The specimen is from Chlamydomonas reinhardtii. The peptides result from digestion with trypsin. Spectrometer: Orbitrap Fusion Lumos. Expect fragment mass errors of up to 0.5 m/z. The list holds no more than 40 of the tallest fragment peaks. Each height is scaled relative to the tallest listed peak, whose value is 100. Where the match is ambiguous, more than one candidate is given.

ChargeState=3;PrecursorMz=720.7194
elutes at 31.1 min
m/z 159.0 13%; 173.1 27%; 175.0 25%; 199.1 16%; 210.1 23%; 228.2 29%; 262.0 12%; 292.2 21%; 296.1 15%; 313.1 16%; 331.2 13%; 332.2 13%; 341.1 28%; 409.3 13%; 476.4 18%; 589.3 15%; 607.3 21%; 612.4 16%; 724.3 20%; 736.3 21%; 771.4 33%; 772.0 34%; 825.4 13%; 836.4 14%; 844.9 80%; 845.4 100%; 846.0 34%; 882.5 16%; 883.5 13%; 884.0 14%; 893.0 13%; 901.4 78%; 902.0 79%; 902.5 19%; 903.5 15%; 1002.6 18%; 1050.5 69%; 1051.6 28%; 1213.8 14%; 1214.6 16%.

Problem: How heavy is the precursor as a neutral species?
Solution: Evaluating 3 × (m/z − 1.00728) gives 2159.136 Da.

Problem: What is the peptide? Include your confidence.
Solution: GTSIIFATRYPAGTTFSITR, probability 99%

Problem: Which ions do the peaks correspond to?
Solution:
y15^2	845.4
y16^2	901.4
y10	1050.5
y14^2	771.4
y10 13C	1051.6
b4-H2O	341.1
y1	175.0
y13^2	736.3
y11^2	607.3
y6	724.3
y4	476.4
y8	882.5
a4	331.2
b2	159.0
y16-NH3^2 or y16-H2O^2	893.0
y7	825.4

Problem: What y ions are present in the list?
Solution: y1, y4, y6, y7, y8, y10, y11, y13, y14, y15 and y16.